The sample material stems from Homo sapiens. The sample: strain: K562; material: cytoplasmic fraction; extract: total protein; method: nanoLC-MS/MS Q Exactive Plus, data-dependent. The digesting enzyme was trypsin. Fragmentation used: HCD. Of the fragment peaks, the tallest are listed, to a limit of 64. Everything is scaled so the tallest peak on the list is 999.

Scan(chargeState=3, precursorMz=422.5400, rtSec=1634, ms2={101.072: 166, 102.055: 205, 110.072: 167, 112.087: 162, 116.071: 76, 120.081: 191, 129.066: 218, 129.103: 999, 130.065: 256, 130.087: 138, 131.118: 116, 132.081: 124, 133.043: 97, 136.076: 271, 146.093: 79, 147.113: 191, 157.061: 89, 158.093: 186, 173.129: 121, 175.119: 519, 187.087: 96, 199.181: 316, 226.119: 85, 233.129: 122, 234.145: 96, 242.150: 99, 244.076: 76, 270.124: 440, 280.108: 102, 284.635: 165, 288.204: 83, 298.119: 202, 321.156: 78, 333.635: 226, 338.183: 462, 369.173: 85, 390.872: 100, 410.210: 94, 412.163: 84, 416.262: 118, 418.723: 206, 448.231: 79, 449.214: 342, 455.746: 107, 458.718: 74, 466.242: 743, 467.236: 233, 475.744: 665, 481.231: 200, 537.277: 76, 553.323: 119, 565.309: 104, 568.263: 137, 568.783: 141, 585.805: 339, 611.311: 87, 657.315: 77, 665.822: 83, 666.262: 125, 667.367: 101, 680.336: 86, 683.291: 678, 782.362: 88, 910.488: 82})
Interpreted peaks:
| m/z | ion |
|---|---|
| 175.119 | y1 |
| 338.183 | y2 |
| 466.242 | y3 |
| 565.309 | y4 |
| 680.336 | y5 |
| 418.723 | y6^2 |
| 475.744 | y7^2 |
| 568.783 | y8^2 |
| 158.093 | y1-NH3 |
| 321.156 | y2-NH3 |
| 448.231 | y3-H2O |
| 449.214 | y3-NH3 |
| 410.210 | y6-NH3^2 |
| 467.236 | y7-NH3^2 |
| 298.119 | b2-H2O |
| 412.163 | b3-H2O |
| 568.263 | b4-H2O |
| 284.635 | b4-H2O^2 |
| 683.291 | b5-H2O |
| 782.362 | b6-H2O |
| 102.055 | a1 |
| 101.072 | Imm-Q |
| 112.087 | Imm-R-NH3 |
| 136.076 | Imm-Y |
Sequence: EWNRDVQYR - 99%
Modifications: none
Chemical formula: C55H80N18O17
Error: +2.6 ppm
Explained intensity: 49%
Bond coverage: 8 of 8
Protein's organism: Homo sapiens
Neutral mass: 1264.598 Da
Residues the ladder does not order: none